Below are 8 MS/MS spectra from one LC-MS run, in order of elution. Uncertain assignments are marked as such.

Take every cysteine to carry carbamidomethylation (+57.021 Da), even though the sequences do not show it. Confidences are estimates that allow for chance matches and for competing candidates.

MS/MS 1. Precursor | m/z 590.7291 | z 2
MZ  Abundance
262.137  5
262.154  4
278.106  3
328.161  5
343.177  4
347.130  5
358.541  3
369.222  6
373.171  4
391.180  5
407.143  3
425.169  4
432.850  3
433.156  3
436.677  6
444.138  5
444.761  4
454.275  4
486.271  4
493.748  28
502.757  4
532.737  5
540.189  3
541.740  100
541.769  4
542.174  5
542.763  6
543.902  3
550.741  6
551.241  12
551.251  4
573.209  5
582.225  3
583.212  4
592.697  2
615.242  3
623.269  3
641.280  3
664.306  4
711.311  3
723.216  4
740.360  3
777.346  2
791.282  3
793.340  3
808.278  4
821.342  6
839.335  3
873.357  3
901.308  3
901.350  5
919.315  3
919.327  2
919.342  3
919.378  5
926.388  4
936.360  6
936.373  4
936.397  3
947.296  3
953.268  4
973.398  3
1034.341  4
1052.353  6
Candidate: RSES(ph)YSEDK (prob. 65%) or RSESYS(ph)EDK (prob. 25%) or RS(ph)ESYSEDK (prob. 10%)
Positional isomers that this scan does not fully resolve.
Peaks accounted for (top candidate):
262.137,y2
373.171,y3-H2O
391.180,y3
540.189,b4
541.740,prec-H3PO4^2
582.225,prec-NH3^2
623.269,y5-H2O
641.280,y5
808.278,y6
821.342,b7-H3PO4
839.335,y7-H3PO4
901.308,b7-H2O
919.315,b7
926.388,y8-H3PO4
936.373,b8-H3PO4
1034.341,b8

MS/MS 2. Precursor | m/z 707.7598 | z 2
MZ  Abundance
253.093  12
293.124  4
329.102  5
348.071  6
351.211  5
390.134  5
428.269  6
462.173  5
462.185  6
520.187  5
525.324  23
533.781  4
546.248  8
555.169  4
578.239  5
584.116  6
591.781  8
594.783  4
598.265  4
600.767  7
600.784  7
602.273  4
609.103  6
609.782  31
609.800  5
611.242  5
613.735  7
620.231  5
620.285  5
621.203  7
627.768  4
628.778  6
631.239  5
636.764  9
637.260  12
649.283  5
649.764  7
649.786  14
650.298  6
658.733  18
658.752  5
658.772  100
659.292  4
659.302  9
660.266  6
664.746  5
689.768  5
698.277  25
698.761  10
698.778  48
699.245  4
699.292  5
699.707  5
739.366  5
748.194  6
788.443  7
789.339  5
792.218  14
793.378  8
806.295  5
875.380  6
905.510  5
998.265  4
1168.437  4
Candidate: HDSS(ph)DTS(ph)PPRR (prob. 45%) or HDS(ph)SDTS(ph)PPRR (prob. 30%)
Positional isomers that this scan does not fully resolve.
Peaks accounted for (top candidate):
253.093,b2
351.211,int(PPR)
428.269,y3
525.324,y4
658.772,prec-H3PO4^2
698.761,prec-H2O^2
699.245,prec-NH3^2
792.218,b7-H3PO4
793.378,y6

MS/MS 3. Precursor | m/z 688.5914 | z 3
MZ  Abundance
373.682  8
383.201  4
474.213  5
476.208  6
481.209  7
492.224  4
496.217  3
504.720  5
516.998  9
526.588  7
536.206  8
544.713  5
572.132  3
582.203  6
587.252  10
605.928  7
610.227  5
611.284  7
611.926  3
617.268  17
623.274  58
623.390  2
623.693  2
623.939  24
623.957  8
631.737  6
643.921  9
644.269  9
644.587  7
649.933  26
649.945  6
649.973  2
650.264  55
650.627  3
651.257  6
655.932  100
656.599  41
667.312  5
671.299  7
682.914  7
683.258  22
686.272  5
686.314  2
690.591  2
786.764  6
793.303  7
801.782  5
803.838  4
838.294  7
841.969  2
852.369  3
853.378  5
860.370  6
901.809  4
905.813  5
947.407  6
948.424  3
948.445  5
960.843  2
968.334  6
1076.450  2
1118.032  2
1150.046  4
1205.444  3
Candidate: RPESSS(ph)S(ph)PESSSGHTEDK (prob. 30%) or RPES(ph)SSS(ph)PESSSGHTEDK (prob. 25%) or RPESS(ph)SS(ph)PESSSGHTEDK (prob. 20%) or RPES(ph)SS(ph)SPESSSGHTEDK (prob. 5%)
Positional isomers that this scan does not fully resolve.
Peaks accounted for (top candidate):
383.201,b3
474.213,y9^2
492.224,y4
587.252,y11^2
611.284,y5-H2O
655.932,prec-H3PO4^3
682.914,prec-NH3^3
686.314,y6
786.764,b14^2
793.303,b7-H3PO4
860.370,y8
901.809,b16^2
905.813,y16^2
947.407,y9
1076.450,y10

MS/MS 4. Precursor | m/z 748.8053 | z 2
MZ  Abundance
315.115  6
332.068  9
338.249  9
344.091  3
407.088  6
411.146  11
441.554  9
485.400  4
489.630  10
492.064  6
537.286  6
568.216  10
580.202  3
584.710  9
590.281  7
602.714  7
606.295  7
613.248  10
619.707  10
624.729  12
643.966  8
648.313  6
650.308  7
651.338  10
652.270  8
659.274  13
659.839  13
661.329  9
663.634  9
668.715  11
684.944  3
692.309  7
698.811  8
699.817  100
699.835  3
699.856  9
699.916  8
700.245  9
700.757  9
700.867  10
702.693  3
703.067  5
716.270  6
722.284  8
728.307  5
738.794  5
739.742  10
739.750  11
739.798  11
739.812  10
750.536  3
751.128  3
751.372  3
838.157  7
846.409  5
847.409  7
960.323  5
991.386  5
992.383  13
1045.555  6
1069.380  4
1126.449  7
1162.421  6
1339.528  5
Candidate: KKT(ph)VS(ph)ASESEDR (prob. 75%) or KKT(ph)VSAS(ph)ESEDR (prob. 10%)
Positional isomers that this scan does not fully resolve.
Peaks accounted for (top candidate):
537.286,b4
606.295,b5-H3PO4
699.817,prec-H3PO4^2
722.284,y6
739.798,prec-H2O^2
960.323,y8
991.386,b8

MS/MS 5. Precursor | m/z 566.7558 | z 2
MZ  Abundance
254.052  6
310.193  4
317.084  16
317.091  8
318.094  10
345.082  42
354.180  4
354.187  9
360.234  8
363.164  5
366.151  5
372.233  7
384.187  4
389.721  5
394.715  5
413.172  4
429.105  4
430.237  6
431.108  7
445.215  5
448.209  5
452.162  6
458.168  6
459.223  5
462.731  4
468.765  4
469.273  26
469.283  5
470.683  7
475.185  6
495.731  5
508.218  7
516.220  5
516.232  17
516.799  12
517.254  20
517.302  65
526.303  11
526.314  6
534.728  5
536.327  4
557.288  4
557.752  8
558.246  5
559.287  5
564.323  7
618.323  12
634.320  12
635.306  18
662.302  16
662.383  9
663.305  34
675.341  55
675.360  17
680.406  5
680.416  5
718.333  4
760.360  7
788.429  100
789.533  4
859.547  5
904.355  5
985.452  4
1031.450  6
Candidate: TY(ph)LGEEGKR (prob. 99%)
Peaks accounted for:
317.091,a2
345.082,b2
360.234,y3
394.715,y7^2
458.168,b3
516.232,y8^2
557.752,prec-H2O^2
558.246,prec-NH3^2
618.323,y5
675.341,y6
788.429,y7
1031.450,y8

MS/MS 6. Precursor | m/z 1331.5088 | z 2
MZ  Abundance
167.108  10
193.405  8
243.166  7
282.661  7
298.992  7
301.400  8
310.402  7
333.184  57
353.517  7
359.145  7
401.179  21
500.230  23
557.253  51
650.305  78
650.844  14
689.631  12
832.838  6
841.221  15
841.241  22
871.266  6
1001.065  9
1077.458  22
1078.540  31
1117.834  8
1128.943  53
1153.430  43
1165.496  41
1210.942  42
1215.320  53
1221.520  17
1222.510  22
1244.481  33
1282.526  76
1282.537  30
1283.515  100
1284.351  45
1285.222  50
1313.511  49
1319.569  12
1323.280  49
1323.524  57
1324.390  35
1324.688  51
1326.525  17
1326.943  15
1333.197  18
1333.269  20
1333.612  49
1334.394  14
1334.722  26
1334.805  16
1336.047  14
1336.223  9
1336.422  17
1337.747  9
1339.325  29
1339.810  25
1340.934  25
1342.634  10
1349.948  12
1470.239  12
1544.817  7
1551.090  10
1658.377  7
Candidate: LQEEGGGSDEEET(ph)GSPSEDGMQSAR (prob. 55%) or LQEEGGGSDEEETGS(ph)PSEDGMQSAR (prob. 25%) or LQEEGGGS(ph)DEEETGSPSEDGMQSAR (prob. 10%)
Positional isomers that this scan does not fully resolve.
Peaks accounted for (top candidate):
333.184,y3
500.230,b4
557.253,b5
1077.458,y10
1210.942,y23^2
1221.520,y12
1282.526,prec-H3PO4^2

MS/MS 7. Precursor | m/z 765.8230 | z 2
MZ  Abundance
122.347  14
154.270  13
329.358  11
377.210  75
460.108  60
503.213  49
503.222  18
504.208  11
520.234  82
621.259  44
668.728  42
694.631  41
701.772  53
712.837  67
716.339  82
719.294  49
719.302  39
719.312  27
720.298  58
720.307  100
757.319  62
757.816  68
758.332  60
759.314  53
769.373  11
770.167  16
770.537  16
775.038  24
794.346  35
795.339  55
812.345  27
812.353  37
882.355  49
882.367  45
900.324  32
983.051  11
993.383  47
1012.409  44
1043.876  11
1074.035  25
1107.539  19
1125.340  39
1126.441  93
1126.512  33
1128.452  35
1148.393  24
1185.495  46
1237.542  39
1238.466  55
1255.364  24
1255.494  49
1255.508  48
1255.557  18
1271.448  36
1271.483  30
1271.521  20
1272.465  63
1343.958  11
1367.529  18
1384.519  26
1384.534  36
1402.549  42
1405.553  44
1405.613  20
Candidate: KFEDEYSEY(ph)LK (prob. 99%)
Peaks accounted for:
503.213,b4-NH3
503.222,y3
520.234,b4
701.772,y10^2
719.302,y5
757.319,prec-NH3^2
757.816,prec-NH3^2 M+1
794.346,b6-H2O
812.345,b6
882.355,b7-NH3
882.367,y6
993.383,y7-H2O
1126.441,y8
1238.466,y9-NH3
1255.494,y9
1271.448,b9
1367.529,b10-NH3
1384.534,b10
1402.549,y10

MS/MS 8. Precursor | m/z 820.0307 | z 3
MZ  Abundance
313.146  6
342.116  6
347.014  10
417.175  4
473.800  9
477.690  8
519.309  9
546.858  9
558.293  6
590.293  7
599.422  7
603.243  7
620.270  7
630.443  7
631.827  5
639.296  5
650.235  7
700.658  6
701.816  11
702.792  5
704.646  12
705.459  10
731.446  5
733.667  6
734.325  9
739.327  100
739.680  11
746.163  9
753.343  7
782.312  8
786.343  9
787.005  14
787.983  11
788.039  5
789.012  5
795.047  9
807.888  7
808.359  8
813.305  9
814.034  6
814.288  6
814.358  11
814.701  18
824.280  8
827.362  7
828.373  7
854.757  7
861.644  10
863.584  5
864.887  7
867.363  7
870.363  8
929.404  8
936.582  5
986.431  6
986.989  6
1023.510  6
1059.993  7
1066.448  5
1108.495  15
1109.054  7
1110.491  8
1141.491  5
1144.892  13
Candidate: EIPFNEDPNPNTHSS(ph)GPSTPLK (prob. 30%) or EIPFNEDPNPNTHSSGPST(ph)PLK (prob. 25%) or EIPFNEDPNPNTHSSGPS(ph)TPLK (prob. 20%) or EIPFNEDPNPNTHS(ph)SGPSTPLK (prob. 15%)
Positional isomers that this scan does not fully resolve.
Peaks accounted for (top candidate):
701.816,y13^2
739.327,y20^3
753.343,b13^2
814.034,prec-H2O^3
814.358,prec-NH3^3
827.362,b7-H2O
864.887,y16^2
929.404,y17^2
986.431,y18^2
1108.495,y20^2

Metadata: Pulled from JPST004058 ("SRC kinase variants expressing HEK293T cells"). Biological source: Homo sapiens. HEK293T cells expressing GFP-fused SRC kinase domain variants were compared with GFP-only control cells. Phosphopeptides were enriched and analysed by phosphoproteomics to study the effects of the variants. The sample: strain: HEK293T; material: cell lysate; extract: TiO2 phosphopeptide enrichment. Enzyme: trypsin.